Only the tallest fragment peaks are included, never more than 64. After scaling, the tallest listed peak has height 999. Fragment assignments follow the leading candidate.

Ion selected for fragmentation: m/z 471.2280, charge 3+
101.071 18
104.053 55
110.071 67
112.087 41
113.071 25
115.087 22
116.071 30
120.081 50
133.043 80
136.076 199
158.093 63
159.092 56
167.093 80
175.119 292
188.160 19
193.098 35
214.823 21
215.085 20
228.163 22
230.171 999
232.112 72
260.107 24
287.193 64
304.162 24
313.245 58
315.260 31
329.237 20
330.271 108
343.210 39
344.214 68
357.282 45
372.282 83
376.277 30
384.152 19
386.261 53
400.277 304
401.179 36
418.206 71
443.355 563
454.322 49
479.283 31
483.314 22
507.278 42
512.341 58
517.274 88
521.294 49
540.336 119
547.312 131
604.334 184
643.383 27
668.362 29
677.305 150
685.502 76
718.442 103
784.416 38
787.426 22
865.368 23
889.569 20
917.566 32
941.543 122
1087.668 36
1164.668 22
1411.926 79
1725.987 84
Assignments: 175.119 -> y1 | 304.162 -> y2 | 418.206 -> y3 | 517.274 -> y4 | 677.305 -> y5 | 865.368 -> y7 | 287.193 -> b1 | 400.277 -> b2 | 547.312 -> b3 | 604.334 -> b4 | 158.093 -> y1-NH3 | 401.179 -> y3-NH3 | 483.314 -> b3-CH4SO | 540.336 -> b4-CH4SO | 372.282 -> a2 | 104.053 -> imm M | 112.087 -> imm R-NH3 | 133.043 -> imm C(cam) | 230.171 -> cleaved tag
Call: [+229.1629]-GLM[+15.9949]GMC[+57.0215]VNER
Chance of being right: 99%
Elemental formula: C53[13C]4H99N16[15N]O18S3
Precursor mass error: +0.1 ppm
Backbone bonds with an ion: 9 of 9
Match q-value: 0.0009
Source protein: Peptidyl-prolyl cis-trans isomerase FKBP10 (FKBP10, Q96AY3)
Taxon: Homo sapiens
Observed mass: 1410.662 Da
Order taken from the database: none

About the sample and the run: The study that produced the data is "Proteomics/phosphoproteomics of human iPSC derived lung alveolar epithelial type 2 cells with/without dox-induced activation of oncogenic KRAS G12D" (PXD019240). Species sampled: Homo sapiens. Enzyme: trypsin. Acquisition instrument: Q Exactive HF-X. Processing: isotope clusters collapsed and converted to charge 1; other peaks left as measured.